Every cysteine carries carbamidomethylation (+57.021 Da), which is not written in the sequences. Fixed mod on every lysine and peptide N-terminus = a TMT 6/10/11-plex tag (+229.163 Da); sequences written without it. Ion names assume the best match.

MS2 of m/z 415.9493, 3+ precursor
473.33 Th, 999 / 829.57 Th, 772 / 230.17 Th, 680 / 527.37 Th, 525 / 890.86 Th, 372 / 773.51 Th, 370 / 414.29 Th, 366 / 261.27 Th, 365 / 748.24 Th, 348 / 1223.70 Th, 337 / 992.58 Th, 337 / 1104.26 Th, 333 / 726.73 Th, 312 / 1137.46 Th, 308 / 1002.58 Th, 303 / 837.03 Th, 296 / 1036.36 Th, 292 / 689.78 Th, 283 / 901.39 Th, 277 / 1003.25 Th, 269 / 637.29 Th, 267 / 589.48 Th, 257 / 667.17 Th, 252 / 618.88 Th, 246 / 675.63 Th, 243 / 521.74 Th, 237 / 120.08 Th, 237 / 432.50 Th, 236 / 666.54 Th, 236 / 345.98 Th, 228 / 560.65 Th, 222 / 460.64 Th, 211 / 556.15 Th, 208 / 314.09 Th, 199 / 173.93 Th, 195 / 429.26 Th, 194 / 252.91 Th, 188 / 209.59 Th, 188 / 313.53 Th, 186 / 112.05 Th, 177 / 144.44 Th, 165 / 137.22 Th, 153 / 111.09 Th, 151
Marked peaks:
m/z 473.33: y2 +PK
m/z 414.29: b2 +AL
m/z 527.37: b3 +L
m/z 773.51: b5 +FV
m/z 120.08: immonium F
m/z 230.17: cleaved tag
Suggested sequence: ALLFVPK
Est. probability: 80%

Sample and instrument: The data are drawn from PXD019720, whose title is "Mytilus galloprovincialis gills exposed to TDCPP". The sample was prepared from Mytilus galloprovincialis. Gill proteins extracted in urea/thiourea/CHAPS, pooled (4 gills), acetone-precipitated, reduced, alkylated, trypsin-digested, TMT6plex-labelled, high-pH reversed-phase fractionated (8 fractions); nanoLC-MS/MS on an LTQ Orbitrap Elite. Sample conditions: run type: fraction series; material: gills; mixed conditions: control, solvent control (acetone) and TDCPP 10 µg/L at 7 and 28 days; extract: high pH reversed-phase peptide fraction; fraction: fraction 8. Enzyme: trypsin. Spectra from LTQ Orbitrap Elite.